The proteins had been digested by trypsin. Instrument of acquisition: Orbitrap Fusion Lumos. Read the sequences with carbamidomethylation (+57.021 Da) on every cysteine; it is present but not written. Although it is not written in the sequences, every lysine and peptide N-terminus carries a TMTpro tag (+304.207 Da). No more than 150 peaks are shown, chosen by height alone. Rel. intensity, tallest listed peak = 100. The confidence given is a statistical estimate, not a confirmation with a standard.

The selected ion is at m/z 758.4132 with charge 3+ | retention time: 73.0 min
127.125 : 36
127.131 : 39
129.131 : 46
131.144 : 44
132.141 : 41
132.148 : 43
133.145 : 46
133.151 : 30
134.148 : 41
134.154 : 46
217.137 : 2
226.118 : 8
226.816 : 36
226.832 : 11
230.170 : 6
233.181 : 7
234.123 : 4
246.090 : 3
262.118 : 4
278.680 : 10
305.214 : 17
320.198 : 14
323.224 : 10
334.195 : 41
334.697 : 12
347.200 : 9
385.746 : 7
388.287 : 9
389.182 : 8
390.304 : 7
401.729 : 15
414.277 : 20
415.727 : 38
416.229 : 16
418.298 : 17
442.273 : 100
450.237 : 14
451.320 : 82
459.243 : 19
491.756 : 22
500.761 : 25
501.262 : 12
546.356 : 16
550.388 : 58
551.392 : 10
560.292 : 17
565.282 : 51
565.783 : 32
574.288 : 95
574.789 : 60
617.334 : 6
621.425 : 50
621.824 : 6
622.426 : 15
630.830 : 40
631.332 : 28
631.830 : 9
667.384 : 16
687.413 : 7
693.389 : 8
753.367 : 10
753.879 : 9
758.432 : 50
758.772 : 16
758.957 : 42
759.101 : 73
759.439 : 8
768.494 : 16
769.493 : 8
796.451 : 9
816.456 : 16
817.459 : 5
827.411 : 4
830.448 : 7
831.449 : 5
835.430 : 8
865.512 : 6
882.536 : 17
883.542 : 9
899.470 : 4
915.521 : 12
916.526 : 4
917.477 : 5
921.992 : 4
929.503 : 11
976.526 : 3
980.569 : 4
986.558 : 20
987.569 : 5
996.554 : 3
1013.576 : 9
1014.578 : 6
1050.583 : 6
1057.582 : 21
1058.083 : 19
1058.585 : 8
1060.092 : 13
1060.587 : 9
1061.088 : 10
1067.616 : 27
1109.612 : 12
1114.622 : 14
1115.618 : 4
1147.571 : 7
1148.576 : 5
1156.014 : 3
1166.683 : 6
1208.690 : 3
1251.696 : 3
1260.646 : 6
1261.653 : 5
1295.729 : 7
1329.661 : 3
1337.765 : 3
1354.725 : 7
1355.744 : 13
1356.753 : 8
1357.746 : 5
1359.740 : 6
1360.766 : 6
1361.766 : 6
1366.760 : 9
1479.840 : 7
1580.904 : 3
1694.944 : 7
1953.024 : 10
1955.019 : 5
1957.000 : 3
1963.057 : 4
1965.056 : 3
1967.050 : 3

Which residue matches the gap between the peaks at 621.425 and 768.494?
That is a gap of 147.069, so it matches phenylalanine (F) (residue mass 147.068).

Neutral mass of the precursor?
2272.218 Da [(m/z − 1.00728) × 3].

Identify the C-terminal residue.
Lysine, K.

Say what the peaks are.
451.320 -> y1, 550.388 -> y2, 621.425 -> y3, 768.494 -> y4, 882.536 -> y5, 1013.576 -> y6, 442.273 -> b1, 667.384 -> b3, 334.195 -> b3 2+, 830.448 -> b4, 415.727 -> b4 2+, 917.477 -> b5, 459.243 -> b5 2+, 1147.571 -> b7, 574.288 -> b7 2+, 1260.646 -> b8, 630.830 -> b8 2+, 753.367 -> b10 2+, 865.512 -> y5-NH3, 996.554 -> y6-NH3, 899.470 -> b5-H2O, 450.237 -> b5-H2O 2+, 500.761 -> b6-H2O 2+, 565.282 -> b7-H2O 2+, 621.824 -> b8-H2O 2+, 414.277 -> a1, 226.118 -> PQ internal, 234.123 -> NF-CO internal, 246.090 -> MN internal, 262.118 -> NF internal, 389.182 -> PQY internal, 305.214 -> intact tag, 127.125 -> tag reporter, 127.131 -> tag reporter, 129.131 -> tag reporter, 131.144 -> tag reporter, 132.141 -> tag reporter, 132.148 -> tag reporter, 133.145 -> tag reporter, 133.151 -> tag reporter, 134.148 -> tag reporter, 134.154 -> tag reporter, 334.697 -> b3 2+ 13C, 416.229 -> b4 2+ 13C, 501.262 -> b6-H2O 2+ 13C, 551.392 -> y2 13C, 565.783 -> b7-H2O 2+ 13C, 574.789 -> b7 2+ 13C, 622.426 -> y3 13C, 631.332 -> b8 2+ 13C, 631.830 -> b8 2+ 13C2, 769.493 -> y4 13C, 831.449 -> b4 13C, 883.542 -> y5 13C, 1014.578 -> y6 13C, 1148.576 -> b7 13C, 1261.653 -> b8 13C

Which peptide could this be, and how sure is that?
HPQYSTELMNFAVK, 0.99
Looks chimeric with: IYNTLAEVPAEYRK, 3+, precursor 759.10. Ions: 796.451 -> b4, 980.569 -> b6, 1067.616 -> y6, 1109.612 -> b7, 1166.683 -> y7, 1208.690 -> b8, 1295.729 -> y8, 1366.760 -> y9, 1479.840 -> y10, 1580.904 -> y11, 1694.944 -> y12